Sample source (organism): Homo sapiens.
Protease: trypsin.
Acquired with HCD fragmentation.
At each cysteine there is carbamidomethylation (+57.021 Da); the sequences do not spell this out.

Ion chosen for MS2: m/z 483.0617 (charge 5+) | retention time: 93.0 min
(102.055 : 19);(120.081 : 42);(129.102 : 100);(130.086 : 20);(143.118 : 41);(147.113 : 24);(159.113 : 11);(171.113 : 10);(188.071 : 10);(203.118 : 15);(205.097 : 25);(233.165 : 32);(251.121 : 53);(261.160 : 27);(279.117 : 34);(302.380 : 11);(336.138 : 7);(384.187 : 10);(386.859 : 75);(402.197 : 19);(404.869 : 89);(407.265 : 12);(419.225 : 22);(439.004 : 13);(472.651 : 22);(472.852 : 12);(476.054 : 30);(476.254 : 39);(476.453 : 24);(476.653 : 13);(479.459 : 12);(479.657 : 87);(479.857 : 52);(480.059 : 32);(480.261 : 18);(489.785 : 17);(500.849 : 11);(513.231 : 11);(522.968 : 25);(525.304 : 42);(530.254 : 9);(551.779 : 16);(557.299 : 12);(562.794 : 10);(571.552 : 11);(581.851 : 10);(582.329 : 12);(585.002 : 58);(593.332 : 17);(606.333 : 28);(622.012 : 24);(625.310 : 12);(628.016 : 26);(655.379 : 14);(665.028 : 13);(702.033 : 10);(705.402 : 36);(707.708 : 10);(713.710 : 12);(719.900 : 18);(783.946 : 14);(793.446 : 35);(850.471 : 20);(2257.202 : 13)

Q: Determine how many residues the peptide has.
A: Its length is 21 residues.

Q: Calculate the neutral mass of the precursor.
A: Applying (m/z − 1.00728) × 5 yields 2410.272 Da.

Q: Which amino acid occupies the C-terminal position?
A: Lysine (K).

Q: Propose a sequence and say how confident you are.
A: KGSEQESVKEFLAKAKEDFLK (prob. 99%)

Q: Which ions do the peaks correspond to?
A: y1 at 147.11, y3 at 407.27, y7 at 850.47, y8^2+ at 489.79, y9^2+ at 525.30, y10^2+ at 581.85, y11^2+ at 655.38, y12^2+ at 719.90, y13^2+ at 783.95, y13^3+ at 522.97, y15^3+ at 585.00, y16^3+ at 628.02, y18^3+ at 713.71, b4 at 402.20, b5 at 530.25, b10^2+ at 551.78, b11^2+ at 625.31, y1-H2O at 129.10, y1-NH3 at 130.09, b4-H2O at 384.19, b5-NH3 at 513.23, p-H2O^5+ at 479.46, p-NH3^5+ at 479.66, immonium E at 102.06, immonium F at 120.08, p-NH3^5+ iso1 at 479.86, p-NH3^5+ iso2 at 480.06, p-NH3^5+ iso3 at 480.26

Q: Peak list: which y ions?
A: y1, y3, y7, y8, y9, y10, y11, y12, y13, y15, y16 and y18.